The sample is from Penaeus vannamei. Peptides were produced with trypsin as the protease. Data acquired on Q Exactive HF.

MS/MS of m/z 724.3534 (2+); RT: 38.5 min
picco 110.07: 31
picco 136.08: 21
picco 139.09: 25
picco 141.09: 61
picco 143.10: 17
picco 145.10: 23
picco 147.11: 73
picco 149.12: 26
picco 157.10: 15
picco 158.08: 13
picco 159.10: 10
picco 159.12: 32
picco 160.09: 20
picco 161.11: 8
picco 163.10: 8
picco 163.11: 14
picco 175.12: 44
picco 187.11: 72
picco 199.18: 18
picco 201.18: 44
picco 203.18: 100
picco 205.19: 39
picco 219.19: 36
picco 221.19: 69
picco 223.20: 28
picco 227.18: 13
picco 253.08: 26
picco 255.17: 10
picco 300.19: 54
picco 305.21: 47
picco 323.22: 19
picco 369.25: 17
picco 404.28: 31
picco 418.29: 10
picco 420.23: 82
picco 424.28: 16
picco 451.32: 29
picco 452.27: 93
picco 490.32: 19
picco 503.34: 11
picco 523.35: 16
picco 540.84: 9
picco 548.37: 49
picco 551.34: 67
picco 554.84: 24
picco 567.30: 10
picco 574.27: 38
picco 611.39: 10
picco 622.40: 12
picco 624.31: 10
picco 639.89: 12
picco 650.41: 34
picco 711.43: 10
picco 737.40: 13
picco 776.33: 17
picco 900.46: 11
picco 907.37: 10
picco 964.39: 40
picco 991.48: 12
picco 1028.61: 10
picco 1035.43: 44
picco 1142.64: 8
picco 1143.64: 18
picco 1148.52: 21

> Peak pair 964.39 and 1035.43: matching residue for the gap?
Spacing 71.04 -> alanine (A), residue mass 71.04.

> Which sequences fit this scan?
SVILAGMSDFHDR [secure, 99%]

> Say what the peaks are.
110.07 → immonium H
159.12 → a2
175.12 → y1
187.11 → b2
300.19 → b3
574.27 → y4
776.33 → y6
907.37 → y7
964.39 → y8
1035.43 → y9
1148.52 → y10

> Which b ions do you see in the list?
b2 and b3.

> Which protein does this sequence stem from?
Metalloendopeptidase (C7M84_020532, A0A3R7QAF3), residues 87 to 99.